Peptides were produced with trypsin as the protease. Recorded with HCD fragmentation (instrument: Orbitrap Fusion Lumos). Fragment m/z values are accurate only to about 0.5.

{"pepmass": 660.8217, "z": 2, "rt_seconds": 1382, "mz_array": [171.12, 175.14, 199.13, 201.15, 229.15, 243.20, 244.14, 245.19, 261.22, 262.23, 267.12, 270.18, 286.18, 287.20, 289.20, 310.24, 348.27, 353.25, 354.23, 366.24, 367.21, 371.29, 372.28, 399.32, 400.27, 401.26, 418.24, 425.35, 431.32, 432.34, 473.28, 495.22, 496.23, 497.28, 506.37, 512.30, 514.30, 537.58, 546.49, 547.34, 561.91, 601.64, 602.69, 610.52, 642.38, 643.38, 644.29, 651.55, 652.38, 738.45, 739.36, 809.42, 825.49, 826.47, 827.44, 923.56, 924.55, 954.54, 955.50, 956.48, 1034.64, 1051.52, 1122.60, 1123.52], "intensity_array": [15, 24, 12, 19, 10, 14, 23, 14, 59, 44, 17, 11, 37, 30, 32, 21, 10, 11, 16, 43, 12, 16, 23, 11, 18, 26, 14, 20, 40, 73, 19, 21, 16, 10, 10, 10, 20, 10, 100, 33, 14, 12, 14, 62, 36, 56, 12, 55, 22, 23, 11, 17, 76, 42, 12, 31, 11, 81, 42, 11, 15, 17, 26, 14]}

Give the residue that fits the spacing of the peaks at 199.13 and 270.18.
Gap of 71.05 observed, consistent with residue mass 71.04 for alanine (A).

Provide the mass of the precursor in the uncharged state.
(m/z − 1.00728) × 2 = 1319.629 Da.

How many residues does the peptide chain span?
It contains 11 residues.

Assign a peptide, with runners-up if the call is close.
1. TPAQNAQHYYK 95%

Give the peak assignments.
{"171.12": "a2", "199.13": "b2", "270.18": "b3", "310.24": "y2", "473.28": "y3", "495.22": "b5-NH3", "512.30": "b5", "561.91": "y9++", "610.52": "y4 or y10++", "651.55": "p-H2O++", "738.45": "y5", "739.36": "y5 isotope", "809.42": "y6", "923.56": "y7", "924.55": "y7 isotope", "1034.64": "y8-NH3", "1051.52": "y8", "1122.60": "y9", "1123.52": "y9 isotope"}

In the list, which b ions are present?
b2, b3 and b5.

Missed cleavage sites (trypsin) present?
No missed sites.

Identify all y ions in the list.
y2, y3, y5, y6, y7, y8 and y9.